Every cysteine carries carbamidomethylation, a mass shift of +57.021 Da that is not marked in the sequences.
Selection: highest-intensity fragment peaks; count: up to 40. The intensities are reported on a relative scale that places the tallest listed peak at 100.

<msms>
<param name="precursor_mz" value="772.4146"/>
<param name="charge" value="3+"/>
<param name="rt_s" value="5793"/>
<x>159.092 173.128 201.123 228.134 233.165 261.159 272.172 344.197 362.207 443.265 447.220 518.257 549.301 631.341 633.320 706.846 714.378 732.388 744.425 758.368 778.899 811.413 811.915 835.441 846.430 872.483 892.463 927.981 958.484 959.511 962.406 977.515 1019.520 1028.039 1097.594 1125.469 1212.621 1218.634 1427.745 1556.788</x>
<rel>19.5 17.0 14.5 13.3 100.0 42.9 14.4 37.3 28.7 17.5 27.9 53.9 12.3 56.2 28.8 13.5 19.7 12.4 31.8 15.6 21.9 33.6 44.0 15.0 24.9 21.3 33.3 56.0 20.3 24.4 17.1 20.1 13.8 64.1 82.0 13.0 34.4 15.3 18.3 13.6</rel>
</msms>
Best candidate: FITVANIESKDPQQIIAGNEK
Match probability: 99%
Modified residues: none | Elemental formula: C102H167N27O34 | Calculated mass: 2314.2169 Da | Precursor error: +2.2 ppm | Matched intensity: 78% | Bond coverage: 14 of 20 | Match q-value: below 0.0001 | Measured neutral mass: 2314.222 Da | Order taken from the database: F1-I2, S9-K10, P12-Q13, G18-K21
Ions assigned: 447.220 y(4); 518.257 y(5) +A; 631.341 y(6) +I; 744.425 y(7) +I; 872.483 y(8) +Q; 1097.594 y(10) +PQ; 549.301 y(10)++; 1212.621 y(11) +D; 1427.745 y(13) +SK; 714.378 y(13)++; 1556.788 y(14) +E; 778.899 y(14)++; 835.441 y(15)++ +I; 892.463 y(16)++ +N; 927.981 y(17)++ +A; 977.515 y(18)++ +V; 1028.039 y(19)++ +T; 261.159 b(2) +FI; 362.207 b(3) +T; 1218.634 b(11); 1019.520 y(19)-NH3++; 344.197 b(3)-H2O; 443.265 b(4)-H2O; 958.484 b(9)-NH3; 233.165 a(2); 173.128 TV-CO internal; 201.123 TV internal; 228.134 NI internal

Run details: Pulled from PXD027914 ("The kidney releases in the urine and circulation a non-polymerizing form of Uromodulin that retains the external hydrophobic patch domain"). Digestion of the proteins employed trypsin. The fragments were produced by HCD.